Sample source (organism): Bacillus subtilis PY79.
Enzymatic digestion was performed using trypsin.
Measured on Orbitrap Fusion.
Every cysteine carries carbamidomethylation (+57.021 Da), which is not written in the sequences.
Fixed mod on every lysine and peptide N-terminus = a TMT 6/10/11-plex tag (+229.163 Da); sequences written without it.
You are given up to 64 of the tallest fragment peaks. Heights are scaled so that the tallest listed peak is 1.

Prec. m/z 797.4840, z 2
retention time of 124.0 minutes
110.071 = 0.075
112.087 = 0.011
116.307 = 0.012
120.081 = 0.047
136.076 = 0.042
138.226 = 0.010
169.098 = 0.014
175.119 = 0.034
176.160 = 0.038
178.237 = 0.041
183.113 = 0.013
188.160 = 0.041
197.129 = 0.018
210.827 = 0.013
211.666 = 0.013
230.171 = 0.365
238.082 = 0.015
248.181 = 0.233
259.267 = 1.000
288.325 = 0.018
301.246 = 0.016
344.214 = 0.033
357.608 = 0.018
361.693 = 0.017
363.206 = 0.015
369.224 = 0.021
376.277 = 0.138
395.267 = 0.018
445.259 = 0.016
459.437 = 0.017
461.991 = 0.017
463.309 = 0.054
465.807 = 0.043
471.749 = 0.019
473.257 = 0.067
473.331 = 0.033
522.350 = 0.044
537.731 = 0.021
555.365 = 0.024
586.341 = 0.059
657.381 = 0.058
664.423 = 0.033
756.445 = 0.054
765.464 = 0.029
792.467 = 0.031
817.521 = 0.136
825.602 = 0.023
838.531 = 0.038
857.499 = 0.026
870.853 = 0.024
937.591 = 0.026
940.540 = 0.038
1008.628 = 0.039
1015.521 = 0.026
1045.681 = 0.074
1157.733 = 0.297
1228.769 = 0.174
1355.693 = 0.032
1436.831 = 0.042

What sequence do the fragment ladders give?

Taking the precursor at m/z 797.4840 with its charge of 2+, we get a neutral mass of 1592.953 Da.

Start at 19.018 (water plus a proton) and follow the y series from the C-terminus:
y1 376.277: +357.259 = K(+229.16)
y ion 838.531: +462.254 = a stretch that the mass alone does not identify
y ion 937.591: +99.060 = V
y ion 1008.628: +71.037 = A
Final y -> MH+: 585.33 = a stretch that the mass alone does not identify

Take a proton (1.007) as the start and read the b series from the N-terminus:
b1 344.214: +343.207 = N with the terminal +229.16
b2 473.257: +129.043 = E
b3 586.341: +113.084 = L/I
b4 657.381: +71.040 = A
b5 756.445: +99.064 = V
b6 857.499: +101.054 = T

Joining the ladders at b 857.499 and y 376.277: 361.19 = a stretch that the mass alone does not identify

Partial sequence: NELAVT[361.19 Da]K. L is written for L/I.

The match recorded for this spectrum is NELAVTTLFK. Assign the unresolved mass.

The gap of 361.19 is TLF, calculated 361.200.
Total: 1592.954 Da calculated, 1592.953 Da from the precursor.

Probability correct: 99%
Labelled peaks: 120.081 F immonium | 230.171 cleaved tag | 344.214 b1+ | 376.277 y1+ | 445.259 a2+ | 473.257 b2+ | 586.341 b3+ | 657.381 b4+ | 756.445 b5+ | 838.531 y5+ | 857.499 b6+ | 937.591 y6+ | 940.540 b7-H2O+ | 1008.628 y7+